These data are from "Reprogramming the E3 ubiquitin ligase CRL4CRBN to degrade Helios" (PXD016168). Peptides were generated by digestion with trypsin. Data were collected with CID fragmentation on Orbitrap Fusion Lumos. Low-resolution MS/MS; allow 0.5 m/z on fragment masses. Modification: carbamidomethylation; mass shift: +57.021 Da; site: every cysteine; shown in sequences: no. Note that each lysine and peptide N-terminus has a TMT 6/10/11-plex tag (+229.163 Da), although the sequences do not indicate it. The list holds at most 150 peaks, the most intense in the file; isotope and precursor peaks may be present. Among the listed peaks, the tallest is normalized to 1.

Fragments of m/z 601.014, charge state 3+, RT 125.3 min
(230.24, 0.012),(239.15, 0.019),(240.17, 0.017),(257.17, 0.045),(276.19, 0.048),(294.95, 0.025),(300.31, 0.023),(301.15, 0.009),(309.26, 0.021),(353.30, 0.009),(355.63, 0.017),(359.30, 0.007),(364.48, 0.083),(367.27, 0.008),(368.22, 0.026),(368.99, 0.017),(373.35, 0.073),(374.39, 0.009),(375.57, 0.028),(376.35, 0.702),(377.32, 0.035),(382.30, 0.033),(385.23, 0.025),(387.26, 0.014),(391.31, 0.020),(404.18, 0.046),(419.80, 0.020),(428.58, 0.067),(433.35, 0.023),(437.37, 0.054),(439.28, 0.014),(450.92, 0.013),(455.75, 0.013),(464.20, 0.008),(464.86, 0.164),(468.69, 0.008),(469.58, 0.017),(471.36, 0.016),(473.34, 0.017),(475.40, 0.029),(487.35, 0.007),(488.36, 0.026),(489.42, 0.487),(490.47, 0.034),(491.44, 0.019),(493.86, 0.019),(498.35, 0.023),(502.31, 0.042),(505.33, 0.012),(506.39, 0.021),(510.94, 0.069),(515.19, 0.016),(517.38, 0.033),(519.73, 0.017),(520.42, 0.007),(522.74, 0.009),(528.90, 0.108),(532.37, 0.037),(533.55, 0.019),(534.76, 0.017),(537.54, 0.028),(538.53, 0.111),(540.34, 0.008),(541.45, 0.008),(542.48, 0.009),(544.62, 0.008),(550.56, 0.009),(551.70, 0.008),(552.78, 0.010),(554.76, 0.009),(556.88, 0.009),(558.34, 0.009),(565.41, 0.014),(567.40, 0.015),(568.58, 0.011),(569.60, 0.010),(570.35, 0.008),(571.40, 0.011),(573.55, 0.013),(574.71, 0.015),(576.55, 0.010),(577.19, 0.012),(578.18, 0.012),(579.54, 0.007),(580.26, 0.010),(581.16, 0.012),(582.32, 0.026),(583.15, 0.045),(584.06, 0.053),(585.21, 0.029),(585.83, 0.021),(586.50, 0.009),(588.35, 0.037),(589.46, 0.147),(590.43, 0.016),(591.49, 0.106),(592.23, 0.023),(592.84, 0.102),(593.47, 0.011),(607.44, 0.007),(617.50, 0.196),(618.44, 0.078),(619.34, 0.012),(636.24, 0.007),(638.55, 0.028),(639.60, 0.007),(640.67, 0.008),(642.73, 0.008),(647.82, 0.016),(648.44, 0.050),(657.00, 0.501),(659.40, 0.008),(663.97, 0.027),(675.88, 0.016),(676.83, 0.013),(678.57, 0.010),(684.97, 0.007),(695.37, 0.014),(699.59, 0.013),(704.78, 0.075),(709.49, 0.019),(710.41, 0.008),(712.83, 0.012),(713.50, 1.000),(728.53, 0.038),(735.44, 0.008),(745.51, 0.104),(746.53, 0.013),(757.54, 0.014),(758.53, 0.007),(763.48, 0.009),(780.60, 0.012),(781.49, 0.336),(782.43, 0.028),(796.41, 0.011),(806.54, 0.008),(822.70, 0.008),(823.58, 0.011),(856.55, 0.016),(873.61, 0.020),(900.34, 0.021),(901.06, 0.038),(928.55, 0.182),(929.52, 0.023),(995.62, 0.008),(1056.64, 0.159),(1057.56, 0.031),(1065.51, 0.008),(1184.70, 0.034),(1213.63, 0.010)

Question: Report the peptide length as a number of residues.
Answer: Length: 11 residues.

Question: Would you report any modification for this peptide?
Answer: No modification to report.

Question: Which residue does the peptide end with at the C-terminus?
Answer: K, that is, lysine.

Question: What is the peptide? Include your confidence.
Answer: SSLTYFQQQLK - secure

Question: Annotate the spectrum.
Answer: 713.50 [b10^2+] | 376.35 [y1] | 657.00 [b9^2+] | 489.42 [y2] | 781.49 [b5] | 617.50 [y3] | 928.55 [b6] | 464.86 [b6^2+] | 1056.64 [b7] | 528.90 [b7^2+] | 745.51 [y4] | 373.35 [y4^2+] | 510.94 [y6^2+] | 437.37 [y5^2+] | 728.53 [y4-17] | 377.32 [y1 isotope] | 490.47 [y2 isotope] | 1184.70 [b8] | 382.30 [b5-18^2+] | 517.38 [b3] | 1057.56 [b7 isotope] | 782.43 [b5 isotope] | 929.52 [b6 isotope] | 309.26 [y3^2+] | 391.31 [b5^2+] | 746.53 [y4 isotope]

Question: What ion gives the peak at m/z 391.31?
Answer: At m/z 391.31: b5^2+, corresponding to the first 5 residues (SSLTY), charge 2+.

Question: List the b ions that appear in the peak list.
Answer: b3, b5, b6, b7, b8, b9 and b10.